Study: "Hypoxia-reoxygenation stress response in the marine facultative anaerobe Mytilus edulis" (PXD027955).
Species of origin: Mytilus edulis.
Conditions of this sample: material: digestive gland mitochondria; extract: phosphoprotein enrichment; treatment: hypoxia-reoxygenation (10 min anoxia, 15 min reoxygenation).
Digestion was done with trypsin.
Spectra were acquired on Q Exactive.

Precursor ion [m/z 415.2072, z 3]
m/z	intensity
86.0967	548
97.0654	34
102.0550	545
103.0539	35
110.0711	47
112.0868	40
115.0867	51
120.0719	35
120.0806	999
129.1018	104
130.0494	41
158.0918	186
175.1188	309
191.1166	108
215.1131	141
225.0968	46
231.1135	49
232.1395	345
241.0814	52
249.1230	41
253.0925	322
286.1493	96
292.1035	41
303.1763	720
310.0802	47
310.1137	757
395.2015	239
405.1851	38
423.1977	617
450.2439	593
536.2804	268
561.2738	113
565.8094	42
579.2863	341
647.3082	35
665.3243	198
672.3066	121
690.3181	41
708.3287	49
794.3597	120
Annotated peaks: immonium F (120.0806); b_3+ (310.1137); y_3+ (303.1763); b_4+ (423.1977); y_4+ (450.2439); immonium L/I (86.0967); immonium E (102.0550); y_2+ (232.1395); y_5+ (579.2863); b_2+ (253.0925); y_1+ (175.1188); b_5+ (536.2804); a_4+ (395.2015); b_6+ (665.3243); y_1-NH3+ (158.0918); y_2-NH3+ (215.1131); b_7+ (794.3597); y_5-H2O+ (561.2738); y_3-NH3+ (286.1493); y_6+ (708.3287); immonium H (110.0711); a_2+ (225.0968); b_3-H2O+ (292.1035); y_6-H2O+ (690.3181); immonium R-NH3 (112.0868); b_4-H2O+ (405.1851); b_6-H2O+ (647.3082)
Candidate: DHGLLEEFAGR [99%]
Elemental formula: C54H82N16O18; Monoisotopic mass: 1242.5993 Da; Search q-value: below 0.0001; Protein match: GTP:AMP phosphotransferase, mitochondrial (MEDL_46075, A0A8S3TQ79); Location: 177-187; Precursor neutral mass: 1242.600 Da